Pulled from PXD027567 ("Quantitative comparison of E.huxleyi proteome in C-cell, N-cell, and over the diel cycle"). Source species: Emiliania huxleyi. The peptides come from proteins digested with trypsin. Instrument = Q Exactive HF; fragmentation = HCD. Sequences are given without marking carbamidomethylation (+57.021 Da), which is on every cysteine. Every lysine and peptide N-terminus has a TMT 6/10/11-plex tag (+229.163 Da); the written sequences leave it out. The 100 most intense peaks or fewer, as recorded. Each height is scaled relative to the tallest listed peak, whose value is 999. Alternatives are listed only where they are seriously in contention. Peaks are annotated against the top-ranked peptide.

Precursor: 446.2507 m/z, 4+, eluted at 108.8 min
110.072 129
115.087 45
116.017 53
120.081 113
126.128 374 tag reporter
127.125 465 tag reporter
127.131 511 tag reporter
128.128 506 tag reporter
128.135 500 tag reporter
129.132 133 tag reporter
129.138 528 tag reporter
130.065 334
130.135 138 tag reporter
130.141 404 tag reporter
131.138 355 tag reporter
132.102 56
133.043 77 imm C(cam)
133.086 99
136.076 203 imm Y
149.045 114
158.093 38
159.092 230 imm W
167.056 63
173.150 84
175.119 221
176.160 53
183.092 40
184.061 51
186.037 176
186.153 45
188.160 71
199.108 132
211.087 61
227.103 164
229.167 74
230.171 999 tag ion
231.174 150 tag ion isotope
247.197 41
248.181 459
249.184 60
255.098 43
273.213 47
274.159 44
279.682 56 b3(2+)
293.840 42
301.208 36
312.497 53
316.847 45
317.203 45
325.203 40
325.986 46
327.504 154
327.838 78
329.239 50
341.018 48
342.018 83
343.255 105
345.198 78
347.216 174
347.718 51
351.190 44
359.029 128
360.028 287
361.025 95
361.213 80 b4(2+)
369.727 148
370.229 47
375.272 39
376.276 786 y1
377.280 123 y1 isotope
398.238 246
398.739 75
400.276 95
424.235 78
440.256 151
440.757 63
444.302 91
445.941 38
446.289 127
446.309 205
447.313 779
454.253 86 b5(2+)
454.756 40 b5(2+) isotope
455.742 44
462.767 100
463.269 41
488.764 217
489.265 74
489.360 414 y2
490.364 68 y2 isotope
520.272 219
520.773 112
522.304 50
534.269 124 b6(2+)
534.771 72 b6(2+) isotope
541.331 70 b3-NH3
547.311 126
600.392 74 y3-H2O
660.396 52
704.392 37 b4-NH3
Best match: RATYWCPELK
ID confidence: confident, 99%
Modified residues: only the fixed ones | Calculated monoisotopic mass: 1780.9700 Da | Precursor error: +2.1 ppm | Bonds covered: 6 of 9 | Order taken from the database: R1-T3, P7-E8